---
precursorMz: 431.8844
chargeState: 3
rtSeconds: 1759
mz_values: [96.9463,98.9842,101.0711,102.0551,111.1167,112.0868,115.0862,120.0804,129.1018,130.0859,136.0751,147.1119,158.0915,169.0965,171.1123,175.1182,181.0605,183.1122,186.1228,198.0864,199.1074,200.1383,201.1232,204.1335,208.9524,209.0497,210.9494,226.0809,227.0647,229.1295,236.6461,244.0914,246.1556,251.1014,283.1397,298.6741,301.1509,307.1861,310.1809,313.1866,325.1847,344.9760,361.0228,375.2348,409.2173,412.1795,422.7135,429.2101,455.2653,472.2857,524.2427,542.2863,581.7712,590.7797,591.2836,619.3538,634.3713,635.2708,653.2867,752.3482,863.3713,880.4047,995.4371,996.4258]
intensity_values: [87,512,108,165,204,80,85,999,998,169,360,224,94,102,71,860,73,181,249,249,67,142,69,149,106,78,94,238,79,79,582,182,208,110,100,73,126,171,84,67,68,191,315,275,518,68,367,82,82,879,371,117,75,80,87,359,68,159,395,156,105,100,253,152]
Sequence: IGKDQVEDYAR (confidence 99%)
PTMs: none
Formula: C55H88N16O20
Share of listed intensity explained: 34%
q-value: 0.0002
From protein: Methionine synthase (metH, A0A0K2GCU2)
Measured neutral mass: 1292.631 Da
Peak assignments: 101.0711 -> immonium Q; 102.0551 -> immonium E; 112.0868 -> immonium R-NH3; 136.0751 -> immonium Y; 158.0915 -> y1-NH3; 171.1123 -> b2; 175.1182 -> y1; 199.1074 -> b4-NH3++; 229.1295 -> y2-NH3; 246.1556 -> y2; 301.1509 -> internal-GKD; 409.2173 -> y3; 429.2101 -> internal-GKDQ; 524.2427 -> y4; 542.2863 -> b5; 581.7712 -> y10-H2O++; 590.7797 -> y10++; 591.2836 -> y10++ 13C; 635.2708 -> y5-H2O; 653.2867 -> y5; 752.3482 -> y6; 863.3713 -> y7-NH3; 880.4047 -> y7; 995.4371 -> y8

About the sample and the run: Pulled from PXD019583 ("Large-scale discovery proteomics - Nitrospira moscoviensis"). Sample source (organism): Nitrospira moscoviensis. Recorded for this sample: run type: fraction series; strain: M-1; genome: NZ_CP011801.1; material: cells; medium: NOB mineral salts medium with nitrite; setting: membrane bioreactor, steady state; extract: soluble protein fraction, high pH reversed-phase fractionated; fraction: high pH fraction 2. The digest was prepared with trypsin. Spectrometer: Q Exactive.